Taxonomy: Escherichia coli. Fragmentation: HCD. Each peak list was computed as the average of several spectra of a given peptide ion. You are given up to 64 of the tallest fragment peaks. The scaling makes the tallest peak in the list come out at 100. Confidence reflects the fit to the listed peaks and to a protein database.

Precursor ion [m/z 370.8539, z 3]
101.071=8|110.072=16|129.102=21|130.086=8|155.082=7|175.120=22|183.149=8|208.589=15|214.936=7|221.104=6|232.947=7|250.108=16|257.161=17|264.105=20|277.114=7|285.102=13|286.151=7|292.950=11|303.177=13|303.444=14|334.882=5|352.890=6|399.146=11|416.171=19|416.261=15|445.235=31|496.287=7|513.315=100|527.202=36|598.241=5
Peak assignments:
y1	175.120
y2	303.177
y3	416.261
y4	513.315
y4²⁺	257.161
b2	285.102
b3	399.146
b4	527.202
b4²⁺	264.105
b5	598.241
y2-NH3	286.151
y4-NH3	496.287
b2-CH4SO	221.104
imm Q	101.071
imm H	110.072
Best hit: M[+15.9949]HNQAPIQR
ID confidence: high
Mods: oxidation on M1
Elemental formula: C45H75N17O14S
Theoretical neutral mass: 1109.5400 Da
From protein: 4-hydroxy-3-methylbut-2-en-1-yl diphosphate synthase (flavodoxin) (ispG, P62620)
Protein's organism: Escherichia coli
Residues whose order the peaks leave open: M1-H2